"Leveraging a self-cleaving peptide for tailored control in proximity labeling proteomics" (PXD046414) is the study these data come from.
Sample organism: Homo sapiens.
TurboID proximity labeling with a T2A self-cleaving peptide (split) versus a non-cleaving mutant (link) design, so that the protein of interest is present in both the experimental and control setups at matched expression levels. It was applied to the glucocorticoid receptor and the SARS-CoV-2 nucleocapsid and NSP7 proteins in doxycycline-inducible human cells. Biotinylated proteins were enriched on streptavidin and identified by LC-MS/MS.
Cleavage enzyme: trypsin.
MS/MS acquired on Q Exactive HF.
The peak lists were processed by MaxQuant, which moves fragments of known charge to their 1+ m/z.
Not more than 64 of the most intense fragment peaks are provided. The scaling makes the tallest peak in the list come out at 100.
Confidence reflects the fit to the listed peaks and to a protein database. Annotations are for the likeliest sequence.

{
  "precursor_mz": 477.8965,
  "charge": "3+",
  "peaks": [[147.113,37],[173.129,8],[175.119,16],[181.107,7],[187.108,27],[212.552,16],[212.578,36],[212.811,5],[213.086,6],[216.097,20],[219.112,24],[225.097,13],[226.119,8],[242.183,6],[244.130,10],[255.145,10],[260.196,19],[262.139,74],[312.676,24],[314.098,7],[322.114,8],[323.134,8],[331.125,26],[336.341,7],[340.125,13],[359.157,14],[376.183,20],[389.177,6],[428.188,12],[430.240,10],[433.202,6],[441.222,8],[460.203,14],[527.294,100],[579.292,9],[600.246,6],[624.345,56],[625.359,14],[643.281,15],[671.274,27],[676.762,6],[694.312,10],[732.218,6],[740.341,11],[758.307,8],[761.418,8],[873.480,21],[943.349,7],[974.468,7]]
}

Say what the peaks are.
mz,ion
175.119,y1+ +R
430.240,y4+ +GTP
527.294,y5+ +P
624.345,y6+ +P
312.676,y6++
225.097,b2+ +HS
340.125,b3+ +D
600.246,b5+ +PY
671.274,b6+ +A
255.145,y2-NH3+
322.114,b3-H2O+
643.281,a6+

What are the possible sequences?
HSDPYAHPPGTPR (confidence 99%)

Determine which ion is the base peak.
The peak at m/z 527.294 is the ion y5+, which here means the last 5 residues (PGTPR), charge 1+.

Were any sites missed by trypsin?
The peptide contains none.